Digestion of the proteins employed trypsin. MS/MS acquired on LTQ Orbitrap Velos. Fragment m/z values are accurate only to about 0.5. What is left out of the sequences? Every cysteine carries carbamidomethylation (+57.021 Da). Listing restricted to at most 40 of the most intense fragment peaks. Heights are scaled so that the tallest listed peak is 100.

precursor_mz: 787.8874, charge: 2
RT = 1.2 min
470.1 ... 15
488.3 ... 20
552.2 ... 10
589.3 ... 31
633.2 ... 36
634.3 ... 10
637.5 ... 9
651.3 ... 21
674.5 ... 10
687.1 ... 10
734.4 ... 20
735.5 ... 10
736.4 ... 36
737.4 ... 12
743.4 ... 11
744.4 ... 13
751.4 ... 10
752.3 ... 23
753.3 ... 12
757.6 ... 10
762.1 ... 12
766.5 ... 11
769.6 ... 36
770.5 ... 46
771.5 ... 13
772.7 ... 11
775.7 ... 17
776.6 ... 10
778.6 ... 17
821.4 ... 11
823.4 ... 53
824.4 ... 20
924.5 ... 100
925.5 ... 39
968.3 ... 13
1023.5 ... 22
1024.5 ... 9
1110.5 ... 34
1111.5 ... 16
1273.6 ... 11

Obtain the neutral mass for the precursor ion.
Multiplying (m/z − 1.00728) by 2 gives a neutral mass of 1573.760 Da.

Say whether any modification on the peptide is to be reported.
Nope.

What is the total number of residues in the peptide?
Length: 14 residues.

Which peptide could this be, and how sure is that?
{"SDVYSVTSFTELAR": "99%"}

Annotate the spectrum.
488.3 = y4 | 552.2 = b5 | 589.3 = y5 | 633.2 = b6-H2O | 634.3 = b6-H2O isotope | 637.5 = y11^2+ | 651.3 = b6 | 687.1 = y12^2+ | 734.4 = b7-H2O | 735.5 = b7-H2O isotope | 736.4 = y6 | 737.4 = y6 isotope | 744.4 = y13^2+ | 752.3 = b7 | 753.3 = b7 isotope | 821.4 = b8-H2O | 823.4 = y7 | 824.4 = y7 isotope | 924.5 = y8 | 925.5 = y8 isotope | 1023.5 = y9 | 1024.5 = y9 isotope | 1110.5 = y10 | 1111.5 = y10 isotope | 1273.6 = y11